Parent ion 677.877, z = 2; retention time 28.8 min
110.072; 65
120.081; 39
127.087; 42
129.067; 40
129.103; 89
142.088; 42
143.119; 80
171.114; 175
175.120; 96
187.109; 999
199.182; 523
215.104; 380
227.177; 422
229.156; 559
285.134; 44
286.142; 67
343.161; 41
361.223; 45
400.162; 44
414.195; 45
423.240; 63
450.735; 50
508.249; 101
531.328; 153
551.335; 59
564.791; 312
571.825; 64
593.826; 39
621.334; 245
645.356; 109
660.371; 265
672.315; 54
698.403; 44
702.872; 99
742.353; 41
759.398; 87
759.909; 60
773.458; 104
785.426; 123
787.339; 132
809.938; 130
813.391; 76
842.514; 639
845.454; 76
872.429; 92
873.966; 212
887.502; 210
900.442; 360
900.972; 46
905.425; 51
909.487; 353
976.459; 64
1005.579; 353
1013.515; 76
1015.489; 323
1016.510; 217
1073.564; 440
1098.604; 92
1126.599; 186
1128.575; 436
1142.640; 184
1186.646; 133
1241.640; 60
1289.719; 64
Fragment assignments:
* 229.156 = y2 +PL
* 423.240 = y4 +GH
* 551.335 = y5 +K
* 698.403 = y6 +F
* 450.735 = y8²⁺ +DS
* 1015.489 = y9 +D
* 508.249 = y9²⁺
* 1128.575 = y10 +L
* 564.791 = y10²⁺
* 621.334 = y11²⁺ +L
* 227.177 = b2 +IL
* 1126.599 = b10
* 199.182 = a2
* 1098.604 = a10
* 110.072 = immonium H
* 120.081 = immonium F
Matches:
- ILLDDSFKGHPL (very strong, 99%)
Formula: C63H99N15O18
Intensity explained: 32%
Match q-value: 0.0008
Termini: one end was not made by the enzyme
Order taken from the database: D5-S6, G9-H10, P11-L12

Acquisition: The sample analysed here came from Desulfofundulus sp. TPOSR. Sample details: strain: TPOSR (DSM 110707); genome: GCF_011393055.1; material: cells; treatment: methanol (20 mM) as electron donor; time: mid-exponential phase. Proteolysis: trypsin. The instrument was Orbitrap Exploris 480, and the fragmentation method was HCD.